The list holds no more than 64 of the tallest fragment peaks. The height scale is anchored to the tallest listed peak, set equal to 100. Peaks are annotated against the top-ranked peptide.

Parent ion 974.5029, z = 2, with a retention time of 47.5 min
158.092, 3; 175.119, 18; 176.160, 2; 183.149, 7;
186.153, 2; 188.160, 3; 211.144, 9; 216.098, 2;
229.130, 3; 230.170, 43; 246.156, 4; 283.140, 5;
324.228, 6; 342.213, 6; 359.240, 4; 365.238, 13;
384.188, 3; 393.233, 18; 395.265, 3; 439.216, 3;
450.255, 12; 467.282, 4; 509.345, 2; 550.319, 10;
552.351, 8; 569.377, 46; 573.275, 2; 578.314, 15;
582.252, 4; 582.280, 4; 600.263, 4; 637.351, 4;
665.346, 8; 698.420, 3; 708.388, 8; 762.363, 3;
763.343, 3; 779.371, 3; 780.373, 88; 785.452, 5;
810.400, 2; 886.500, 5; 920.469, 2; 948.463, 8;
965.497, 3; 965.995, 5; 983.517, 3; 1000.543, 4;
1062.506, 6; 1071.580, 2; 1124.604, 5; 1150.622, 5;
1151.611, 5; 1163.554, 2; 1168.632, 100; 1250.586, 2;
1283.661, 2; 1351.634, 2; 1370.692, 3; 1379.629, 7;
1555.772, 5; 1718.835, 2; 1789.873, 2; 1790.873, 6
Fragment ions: y11 = 1168.63, b5 = 780.37, y5 = 569.38, intact tag = 230.17, y1 = 175.12, b1 = 393.23, b3 = 578.31, a1 = 365.24, b2 = 450.26, a3 = 550.32, int. PI = 211.14, b4 = 665.35, b7 = 948.46, y5-NH3 = 552.35, int. PI-CO = 183.15, b11 = 1379.63, b8 = 1062.51, y3-NH3 = 342.21, int. PIL = 324.23, y7 = 785.45, y11-NH3 = 1151.61, int. PAN = 283.14, p-NH3++ = 966.00, y15 = 1555.77, y8 = 886.50, y11-H2O = 1150.62, a4 = 637.35, y9 = 1000.54, y3 = 359.24, y2 = 246.16, int. PANTSE = 600.26, b5-H2O = 762.36, y2-NH3 = 229.13, y6 = 698.42, y13 = 1370.69, int. PANT = 384.19, p-H2O++ = 965.50, y1-NH3 = 158.09, y9-NH3 = 983.52, int. PILA = 395.27, b5-NH3 = 763.34, a7 = 920.47, y10 = 1071.58, b9 = 1163.55, y12 = 1283.66, b10 = 1250.59, a11 = 1351.63, int. QS = 216.10
Potential peptides:
#1 (tmt)-YGQSDPANTSEPILAR	99%
Modifications: a TMT 6/10/11-plex tag on the N-terminus; Chemical formula: C81[13C]4H135N22[15N]O29; Monoisotopic mass: 1946.9901 Da; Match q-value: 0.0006; Species: Drosophila melanogaster; Observed mass: 1946.991 Da

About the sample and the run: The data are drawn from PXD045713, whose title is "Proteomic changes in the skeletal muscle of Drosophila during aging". The sample originates from Drosophila melanogaster. Sample conditions: run type: fraction series; strain: w1118; material: thorax (skeletal muscle), male; mixed conditions: age 1 week and 8 weeks; fraction: 7. Proteolytic enzyme: trypsin. Measured on Orbitrap Fusion (HCD).